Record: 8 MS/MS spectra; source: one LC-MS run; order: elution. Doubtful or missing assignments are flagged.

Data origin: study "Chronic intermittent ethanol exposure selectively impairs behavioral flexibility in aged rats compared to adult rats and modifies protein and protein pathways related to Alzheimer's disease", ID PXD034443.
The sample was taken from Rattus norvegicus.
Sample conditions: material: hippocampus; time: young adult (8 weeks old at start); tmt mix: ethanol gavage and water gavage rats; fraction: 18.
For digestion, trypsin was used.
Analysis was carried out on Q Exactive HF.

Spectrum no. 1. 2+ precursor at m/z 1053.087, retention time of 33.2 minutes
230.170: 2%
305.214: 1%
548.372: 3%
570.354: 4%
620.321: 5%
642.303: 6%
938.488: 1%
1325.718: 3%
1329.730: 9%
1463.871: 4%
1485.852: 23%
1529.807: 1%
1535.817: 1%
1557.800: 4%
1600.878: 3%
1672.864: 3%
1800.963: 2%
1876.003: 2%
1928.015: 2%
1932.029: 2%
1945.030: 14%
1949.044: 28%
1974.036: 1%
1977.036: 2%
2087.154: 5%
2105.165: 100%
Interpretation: [+304.2071]-AEDGPAK[+304.2071]EEPK[+304.2071] plus a sodium ion in place of a proton (+21.982 Da), site not determined
Conf.: uncertain
Fragment assignments: y2 (548.372), y8 (1485.852), y9 (1600.878), b3 (620.321), b9 (1557.800), a9 (1529.807), prec (2105.165), tag ion (305.214)

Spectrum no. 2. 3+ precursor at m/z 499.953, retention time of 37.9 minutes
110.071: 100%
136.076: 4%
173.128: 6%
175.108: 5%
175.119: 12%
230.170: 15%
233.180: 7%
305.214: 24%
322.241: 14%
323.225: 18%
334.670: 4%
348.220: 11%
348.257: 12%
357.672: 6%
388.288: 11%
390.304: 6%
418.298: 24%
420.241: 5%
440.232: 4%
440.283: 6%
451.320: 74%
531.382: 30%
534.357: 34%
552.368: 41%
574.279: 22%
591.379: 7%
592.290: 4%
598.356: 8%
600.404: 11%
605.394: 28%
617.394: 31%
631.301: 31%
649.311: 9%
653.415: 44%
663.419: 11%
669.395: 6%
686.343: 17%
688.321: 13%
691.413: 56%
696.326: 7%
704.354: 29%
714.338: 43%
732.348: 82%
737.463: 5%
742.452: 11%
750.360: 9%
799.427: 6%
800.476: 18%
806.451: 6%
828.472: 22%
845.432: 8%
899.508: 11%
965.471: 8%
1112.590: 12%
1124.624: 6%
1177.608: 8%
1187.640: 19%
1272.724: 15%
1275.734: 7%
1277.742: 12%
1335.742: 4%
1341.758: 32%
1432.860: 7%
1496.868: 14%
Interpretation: no confident match

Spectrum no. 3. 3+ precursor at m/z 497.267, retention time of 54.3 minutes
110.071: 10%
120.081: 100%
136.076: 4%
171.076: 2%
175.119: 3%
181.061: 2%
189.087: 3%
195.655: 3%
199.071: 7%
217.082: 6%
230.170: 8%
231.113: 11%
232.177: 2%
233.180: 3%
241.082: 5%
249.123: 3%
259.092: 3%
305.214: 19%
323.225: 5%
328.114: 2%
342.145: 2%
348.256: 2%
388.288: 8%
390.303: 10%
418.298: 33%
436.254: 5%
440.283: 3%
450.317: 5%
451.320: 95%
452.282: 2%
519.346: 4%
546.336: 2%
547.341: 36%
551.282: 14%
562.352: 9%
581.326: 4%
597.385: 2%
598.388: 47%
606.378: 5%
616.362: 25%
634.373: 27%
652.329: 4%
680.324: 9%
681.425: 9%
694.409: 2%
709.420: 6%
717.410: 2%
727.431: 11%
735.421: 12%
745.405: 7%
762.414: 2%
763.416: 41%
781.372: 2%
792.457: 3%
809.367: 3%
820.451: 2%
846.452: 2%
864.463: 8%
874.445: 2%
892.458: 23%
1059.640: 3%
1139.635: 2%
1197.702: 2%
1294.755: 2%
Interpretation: [+304.2071]-MDEEFT[-18.0106]K[+304.2071]
Conf.: favoured
Other contenders: [+304.2071]-MDEET[-18.0106]FK[+304.2071] (outside chance)
Fragment assignments, taking the likeliest candidate: y1 (451.320), y3 (681.425), b1 (436.254), b2 (551.282), b3 (680.324), b4 (809.367), y4-H2O (792.457), a3 (652.329), a4 (781.372), imm(F) (120.081), tag ion (305.214)

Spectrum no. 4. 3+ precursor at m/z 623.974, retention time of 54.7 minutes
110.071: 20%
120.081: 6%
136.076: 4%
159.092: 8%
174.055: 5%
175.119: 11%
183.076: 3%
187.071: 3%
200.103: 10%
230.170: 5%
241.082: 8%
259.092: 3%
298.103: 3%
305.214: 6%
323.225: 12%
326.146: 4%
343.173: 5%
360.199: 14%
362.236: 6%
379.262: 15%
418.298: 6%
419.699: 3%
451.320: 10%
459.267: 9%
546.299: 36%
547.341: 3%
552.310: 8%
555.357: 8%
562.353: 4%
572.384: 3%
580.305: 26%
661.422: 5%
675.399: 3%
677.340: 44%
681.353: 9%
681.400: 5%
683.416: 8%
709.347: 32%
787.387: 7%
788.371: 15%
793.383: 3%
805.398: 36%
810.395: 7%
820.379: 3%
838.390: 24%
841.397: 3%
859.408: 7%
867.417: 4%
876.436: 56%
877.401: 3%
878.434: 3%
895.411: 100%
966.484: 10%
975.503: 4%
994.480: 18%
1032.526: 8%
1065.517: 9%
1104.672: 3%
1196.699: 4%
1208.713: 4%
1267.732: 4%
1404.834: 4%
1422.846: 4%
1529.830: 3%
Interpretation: [+304.2071]-GW[+31.9898]EEGVAQMSVGQR
Conf.: probable
Fragment assignments: y1 (175.119), y3 (360.199), y4 (459.267), y5 (546.299), y6 (677.340), y7 (805.398), y8 (876.436), y9 (975.503), y10 (1032.526), b1 (362.236), b2 (580.305), b3 (709.347), b4 (838.390), b5 (895.411), b6 (994.480), b7 (1065.517), y3-NH3 (343.173), y7-H2O (787.387), y7-NH3 (788.371), y8-NH3 (859.408), b4-H2O (820.379), b5-H2O (877.401), a2 (552.310), a3 (681.353), a4 (810.395), a5 (867.417), a6 (966.484), int(EG) (187.071), int(AQ) (200.103), int(EE-H2O) (241.082), int(EE) (259.092), imm(W) (159.092), tag ion (305.214)

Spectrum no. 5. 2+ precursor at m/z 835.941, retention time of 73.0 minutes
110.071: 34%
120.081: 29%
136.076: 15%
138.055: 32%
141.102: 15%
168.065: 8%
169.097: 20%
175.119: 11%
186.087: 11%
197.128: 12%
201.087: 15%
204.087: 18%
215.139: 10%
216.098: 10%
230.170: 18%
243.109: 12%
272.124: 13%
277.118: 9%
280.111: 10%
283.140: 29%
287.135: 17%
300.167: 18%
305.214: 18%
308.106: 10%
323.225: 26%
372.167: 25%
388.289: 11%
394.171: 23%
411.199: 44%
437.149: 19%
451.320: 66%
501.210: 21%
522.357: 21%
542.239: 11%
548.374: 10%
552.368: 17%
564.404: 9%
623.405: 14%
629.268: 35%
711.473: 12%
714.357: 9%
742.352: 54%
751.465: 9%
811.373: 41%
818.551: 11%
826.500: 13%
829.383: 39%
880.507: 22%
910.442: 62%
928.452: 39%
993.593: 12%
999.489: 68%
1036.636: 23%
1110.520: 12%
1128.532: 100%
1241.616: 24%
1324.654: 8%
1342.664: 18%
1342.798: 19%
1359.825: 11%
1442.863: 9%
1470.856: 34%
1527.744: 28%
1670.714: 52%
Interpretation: DGVMFQIEQATK[+304.2071]
Conf.: probable
Fragment assignments: y1 (451.320), y2 (552.368), y3 (623.405), y4 (751.465), y5 (880.507), y6 (993.593), b3 (272.124), imm(F) (120.081), tag ion (305.214)

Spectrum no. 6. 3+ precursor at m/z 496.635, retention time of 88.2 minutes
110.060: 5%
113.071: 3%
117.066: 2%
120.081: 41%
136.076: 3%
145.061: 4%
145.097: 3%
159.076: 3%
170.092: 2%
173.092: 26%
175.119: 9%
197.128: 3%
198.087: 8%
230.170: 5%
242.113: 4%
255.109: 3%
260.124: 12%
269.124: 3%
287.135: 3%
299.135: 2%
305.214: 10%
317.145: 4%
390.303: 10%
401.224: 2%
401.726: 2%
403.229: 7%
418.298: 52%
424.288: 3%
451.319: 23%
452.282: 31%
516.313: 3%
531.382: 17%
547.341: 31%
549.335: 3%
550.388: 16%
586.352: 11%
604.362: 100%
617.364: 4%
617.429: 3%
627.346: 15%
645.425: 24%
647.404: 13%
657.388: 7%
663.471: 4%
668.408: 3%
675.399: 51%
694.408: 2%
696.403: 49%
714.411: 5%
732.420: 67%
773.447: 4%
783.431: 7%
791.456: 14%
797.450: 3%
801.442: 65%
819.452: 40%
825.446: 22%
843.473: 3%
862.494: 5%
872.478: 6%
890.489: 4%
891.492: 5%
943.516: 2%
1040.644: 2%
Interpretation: unassigned

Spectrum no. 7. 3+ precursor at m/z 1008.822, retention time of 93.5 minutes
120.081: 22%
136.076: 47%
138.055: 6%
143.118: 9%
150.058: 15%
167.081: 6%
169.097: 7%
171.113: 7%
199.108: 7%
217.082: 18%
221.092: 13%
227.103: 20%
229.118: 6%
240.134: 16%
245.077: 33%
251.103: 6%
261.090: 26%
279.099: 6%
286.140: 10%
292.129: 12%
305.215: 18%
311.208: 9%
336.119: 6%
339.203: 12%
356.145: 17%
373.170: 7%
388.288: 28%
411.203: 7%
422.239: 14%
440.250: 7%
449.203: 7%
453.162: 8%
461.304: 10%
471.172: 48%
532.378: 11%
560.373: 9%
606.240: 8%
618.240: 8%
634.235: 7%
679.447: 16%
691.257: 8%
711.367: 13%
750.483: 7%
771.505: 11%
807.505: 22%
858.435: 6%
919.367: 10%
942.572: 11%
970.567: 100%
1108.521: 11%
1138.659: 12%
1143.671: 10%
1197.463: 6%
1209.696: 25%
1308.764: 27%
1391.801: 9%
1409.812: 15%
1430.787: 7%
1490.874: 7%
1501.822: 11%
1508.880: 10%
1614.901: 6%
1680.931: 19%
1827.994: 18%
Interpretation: YGAFVK[+304.2071]PAAVTVGDFPEEDYGLDEM
Conf.: secure
Fragment assignments: y1 (150.058), y2 (279.099), y10 (1197.463), b2 (221.092), b3 (292.129), b6 (970.567), b8 (1138.659), b9 (1209.696), b10 (1308.764), b11 (1409.812), b12 (1508.880), b14 (1680.931), b15 (1827.994), y2-H2O (261.090), b11-H2O (1391.801), b12-H2O (1490.874), a6 (942.572), int(AV-CO) (143.118), int(PA) (169.097), int(AV) (171.113), int(PE-CO) (199.108), int(ED-CO) (217.082), int(PE) (227.103), int(LD) (229.118), int(PAA) (240.134), int(ED) (245.077), int(GLD) (286.140), int(DYG) (336.119), int(PAAV) (339.203), int(PEE) (356.145), int(TVGD) (373.170), int(PAAVT) (440.250), int(DYGL) (449.203), int(PEED) (471.172), int(VK[+304.2071]) (532.378), int(PEEDY) (634.235), int(FVK[+304.2071]) (679.447), int(PEEDYG) (691.257), int(AFVK[+304.2071]) (750.483), imm(F) (120.081), imm(Y) (136.076), tag ion (305.215)

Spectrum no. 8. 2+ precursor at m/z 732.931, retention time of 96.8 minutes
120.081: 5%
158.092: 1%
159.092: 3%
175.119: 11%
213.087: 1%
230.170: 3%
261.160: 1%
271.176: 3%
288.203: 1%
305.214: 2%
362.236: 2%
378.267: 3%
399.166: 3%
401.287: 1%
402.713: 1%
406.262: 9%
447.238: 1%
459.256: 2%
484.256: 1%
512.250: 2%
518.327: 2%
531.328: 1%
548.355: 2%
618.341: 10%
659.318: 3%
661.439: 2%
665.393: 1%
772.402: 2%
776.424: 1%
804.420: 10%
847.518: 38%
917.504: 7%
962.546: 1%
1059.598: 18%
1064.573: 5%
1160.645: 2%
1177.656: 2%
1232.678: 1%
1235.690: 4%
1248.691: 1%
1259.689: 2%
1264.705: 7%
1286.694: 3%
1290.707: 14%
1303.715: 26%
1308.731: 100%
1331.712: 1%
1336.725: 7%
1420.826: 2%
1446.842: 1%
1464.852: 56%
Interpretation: [+304.2071]-TPDWIFLLR
Conf.: secure
Fragment assignments: y1 (175.119), y2 (288.203), y3 (401.287), y4 (548.355), y5 (661.439), y6 (847.518), y7 (962.546), y8 (1059.598), b1 (406.262), b3 (618.341), b4 (804.420), b5 (917.504), b6 (1064.573), b7 (1177.656), y1-NH3 (158.092), y2-NH3 (271.176), y4-NH3 (531.328), a1 (378.267), a4 (776.424), prec (1464.852), int(PDW) (399.166), int(WIF) (447.238), int(PDWI) (512.250), int(PDWIF) (659.318), int(PDWIFL) (772.402), imm(F) (120.081), imm(W) (159.092), tag ion (305.214)